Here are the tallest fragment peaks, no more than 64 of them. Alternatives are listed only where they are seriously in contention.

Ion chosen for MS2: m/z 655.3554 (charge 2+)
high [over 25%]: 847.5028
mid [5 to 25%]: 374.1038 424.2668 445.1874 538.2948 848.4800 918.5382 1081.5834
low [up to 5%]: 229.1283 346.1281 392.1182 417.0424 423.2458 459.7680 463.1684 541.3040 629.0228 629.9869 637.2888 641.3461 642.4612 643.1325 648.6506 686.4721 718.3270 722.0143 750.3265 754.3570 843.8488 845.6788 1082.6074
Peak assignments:
- 423.2458: y3
- 538.2948: y4
- 847.5028: y7
- 424.2668: y7++
- 918.5382: y8
- 459.7680: y8++
- 1081.5834: y9
- 541.3040: y9++
- 229.1283: b2
- 641.3461: b6-H2O
Assignment: EVYAPVIDLYK
Certainty: 99%
Mods: none; Calculated mass: 1308.6966 Da; Bond coverage: 5 of 10; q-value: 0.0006; Observed mass: 1308.696 Da

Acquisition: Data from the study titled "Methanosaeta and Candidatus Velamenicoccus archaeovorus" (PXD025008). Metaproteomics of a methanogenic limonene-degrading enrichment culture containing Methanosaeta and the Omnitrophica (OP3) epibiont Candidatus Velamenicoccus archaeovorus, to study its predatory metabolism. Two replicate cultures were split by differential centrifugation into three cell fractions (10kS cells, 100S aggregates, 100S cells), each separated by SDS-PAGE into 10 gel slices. Experimental condition: run type: fraction series; organism: Methanosaeta and Candidatus Velamenicoccus archaeovorus (enrichment culture); material: cells; medium: methanogenic medium with limonene as carbon source; fraction: gel slice 10. The digesting enzyme was trypsin. Instrument: LTQ Orbitrap Velos (fragmentation by CID).